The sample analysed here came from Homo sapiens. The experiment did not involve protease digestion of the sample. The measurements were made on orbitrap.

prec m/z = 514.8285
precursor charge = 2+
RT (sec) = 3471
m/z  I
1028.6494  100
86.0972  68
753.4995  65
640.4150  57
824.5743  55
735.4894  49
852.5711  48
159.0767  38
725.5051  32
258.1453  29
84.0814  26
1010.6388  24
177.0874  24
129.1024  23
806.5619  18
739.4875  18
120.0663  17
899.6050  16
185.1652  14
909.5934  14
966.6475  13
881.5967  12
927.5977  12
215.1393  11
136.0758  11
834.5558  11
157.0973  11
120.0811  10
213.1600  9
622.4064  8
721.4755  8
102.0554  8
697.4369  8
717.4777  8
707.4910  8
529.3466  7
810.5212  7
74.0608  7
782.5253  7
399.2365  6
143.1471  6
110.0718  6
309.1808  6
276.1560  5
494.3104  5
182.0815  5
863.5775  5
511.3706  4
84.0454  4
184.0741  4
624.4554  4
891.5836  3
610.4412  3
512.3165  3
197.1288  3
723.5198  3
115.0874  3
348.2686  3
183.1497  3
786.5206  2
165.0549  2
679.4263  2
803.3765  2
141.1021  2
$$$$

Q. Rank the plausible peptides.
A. {"EIRLKIVGT": "99%"}

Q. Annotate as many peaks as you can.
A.
  1028.6494 p
  86.0972 L/I immonium
  753.4995 b6
  640.4150 b5
  824.5743 a7
  735.4894 b6-H2O
  852.5711 b7
  159.0767 y2-H2O
  725.5051 a6
  258.1453 y3-H2O
  84.0814 K-NH3 immonium
  177.0874 y2
  129.1024 internal-VG-CO
  120.0663 y1
  899.6050 y8
  185.1652 internal-IV-CO
  909.5934 b8
  881.5967 y8-H2O
  215.1393 a2
  834.5558 b7-H2O
  157.0973 internal-VG
  213.1600 internal-IV
  622.4064 b5-H2O
  102.0554 a1
  74.0608 T immonium
  399.2365 b3
  276.1560 y3
  494.3104 b4-H2O
  511.3706 internal-IRLK
  84.0454 E-H2O immonium
  891.5836 b8-H2O
  512.3165 b4
  786.5206 y7